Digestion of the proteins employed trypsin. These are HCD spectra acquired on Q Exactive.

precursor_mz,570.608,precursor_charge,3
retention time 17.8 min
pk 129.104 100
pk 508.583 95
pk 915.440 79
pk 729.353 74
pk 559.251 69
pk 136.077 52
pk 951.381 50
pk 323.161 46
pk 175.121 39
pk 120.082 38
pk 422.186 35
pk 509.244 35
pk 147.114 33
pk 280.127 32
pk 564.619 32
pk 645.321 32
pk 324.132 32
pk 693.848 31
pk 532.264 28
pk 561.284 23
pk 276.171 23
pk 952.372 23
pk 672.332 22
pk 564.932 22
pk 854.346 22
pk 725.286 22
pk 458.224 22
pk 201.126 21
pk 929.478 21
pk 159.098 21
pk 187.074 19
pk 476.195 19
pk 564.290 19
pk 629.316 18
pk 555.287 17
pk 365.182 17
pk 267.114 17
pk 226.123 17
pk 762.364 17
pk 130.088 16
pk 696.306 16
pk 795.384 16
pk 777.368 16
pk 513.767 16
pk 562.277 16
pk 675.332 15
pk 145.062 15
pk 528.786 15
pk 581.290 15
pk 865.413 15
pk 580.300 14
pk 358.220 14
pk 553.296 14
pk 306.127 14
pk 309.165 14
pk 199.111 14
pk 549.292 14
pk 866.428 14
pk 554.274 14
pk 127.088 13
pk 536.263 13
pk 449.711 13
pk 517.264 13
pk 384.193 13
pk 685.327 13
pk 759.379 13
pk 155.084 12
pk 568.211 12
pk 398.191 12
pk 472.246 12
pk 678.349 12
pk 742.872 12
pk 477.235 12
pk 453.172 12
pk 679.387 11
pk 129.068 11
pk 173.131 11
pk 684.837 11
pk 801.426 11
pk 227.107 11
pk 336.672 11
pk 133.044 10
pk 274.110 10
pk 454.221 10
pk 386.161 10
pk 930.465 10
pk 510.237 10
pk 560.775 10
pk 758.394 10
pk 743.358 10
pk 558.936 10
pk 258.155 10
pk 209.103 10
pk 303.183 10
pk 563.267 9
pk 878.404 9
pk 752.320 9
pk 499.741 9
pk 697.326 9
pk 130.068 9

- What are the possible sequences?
  DAHEDKVWGLHC(cam)SR (0.99)

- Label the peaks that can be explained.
  y1 (175.121); y3 (422.186); y4 (559.251); y4^2+ (280.127); y5 (672.332); y5^2+ (336.672); y6 (729.353); y6^2+ (365.182); y7 (915.440); y7^2+ (458.224); y10^2+ (629.316); y11^2+ (693.848); y12^2+ (762.364); y12^3+ (508.583); y13^3+ (532.264); b2 (187.074); b3 (324.132); b4 (453.172); b5 (568.211); b6 (696.306); b7 (795.384); b7^2+ (398.191); y7-17^2+ (449.711); y11-18^2+ (684.837); y11-17^2+ (685.327); b3-18 (306.127); b7-18 (777.368); p-17^3+ (564.932); internal-EDKV (472.246); internal-HEDK (510.237); imm(C(cam)) (133.044)